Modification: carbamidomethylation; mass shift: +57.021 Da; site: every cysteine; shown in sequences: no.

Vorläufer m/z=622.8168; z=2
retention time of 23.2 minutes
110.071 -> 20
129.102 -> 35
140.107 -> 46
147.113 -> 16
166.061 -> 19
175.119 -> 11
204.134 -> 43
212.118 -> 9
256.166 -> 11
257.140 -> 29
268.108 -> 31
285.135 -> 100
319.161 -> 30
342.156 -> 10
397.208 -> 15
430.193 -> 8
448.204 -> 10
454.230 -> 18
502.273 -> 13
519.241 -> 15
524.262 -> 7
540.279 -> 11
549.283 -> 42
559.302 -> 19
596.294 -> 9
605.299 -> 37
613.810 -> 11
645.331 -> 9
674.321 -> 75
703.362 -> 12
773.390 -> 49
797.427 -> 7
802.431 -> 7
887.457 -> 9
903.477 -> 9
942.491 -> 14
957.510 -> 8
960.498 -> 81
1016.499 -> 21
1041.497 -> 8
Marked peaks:
- y(1), 175.119
- b(4)-H2O, 454.230
- y(4), 502.273
- y(10)-H2O++, 549.283
- precursor-H2O++, 613.810
- y(6), 674.321
- y(7), 773.390
- y(8), 957.510
Possible identities:
  ESAK(prop)VGDQAQR (90%)
Chemical formula: C50H85N17O20
Monoisotopic mass: 1243.6157 Da
Cleavages seen: 5 of 10
Source protein: Actin-related protein 3 (ACTR3, P61158)
Location: 39-49
Neutral mass: 1243.619 Da
Residues the ladder does not order: E1-A3, G6-D7, Q8-Q10

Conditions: Species listed for the study: Escherichia coli and Homo sapiens. Sample details: strain: A549; material: cells; treatment: no fixation; dose: 1 mM labeling reagent; time: 30 min labeling; medium: Ham's F-12K with 10% FBS. Proteolysis: trypsin. MS instrument: Orbitrap Eclipse | fragmentation: HCD.